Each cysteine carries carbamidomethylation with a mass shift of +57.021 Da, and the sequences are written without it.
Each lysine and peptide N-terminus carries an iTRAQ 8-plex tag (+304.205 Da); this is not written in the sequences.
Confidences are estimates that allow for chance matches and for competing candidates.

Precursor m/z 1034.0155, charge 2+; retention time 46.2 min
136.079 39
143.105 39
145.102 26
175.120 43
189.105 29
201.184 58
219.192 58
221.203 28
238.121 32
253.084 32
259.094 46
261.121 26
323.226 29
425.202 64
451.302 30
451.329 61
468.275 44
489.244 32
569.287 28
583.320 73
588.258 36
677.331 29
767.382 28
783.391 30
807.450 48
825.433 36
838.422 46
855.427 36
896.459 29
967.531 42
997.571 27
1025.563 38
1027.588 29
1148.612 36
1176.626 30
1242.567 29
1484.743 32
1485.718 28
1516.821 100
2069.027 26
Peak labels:
175.12 y1
468.28 b1
825.43 b4
838.42 y7
896.46 b5
1242.57 y10
1484.74 y12
Interpretation: YDLEAWFPSSQTYR
Match probability: 90%
Not ruled out: nothing close
PTMs: only the fixed ones | Elemental formula: C89[13C]7H135N22[15N]O28 | Error: +5.4 ppm | Backbone bonds with an ion: 6 of 13 | Stretches of unproven order: L3-E4, W6-F7, P8-Y13

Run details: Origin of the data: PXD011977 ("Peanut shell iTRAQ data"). The sample material stems from Arachis hypogaea. Conditions of this sample: run type: fraction series; material: shell; extract: high-pH reversed-phase peptide fraction; itraq channels: mixed treatment conditions. Peptides were produced with trypsin as the protease. Measured on TripleTOF 5600.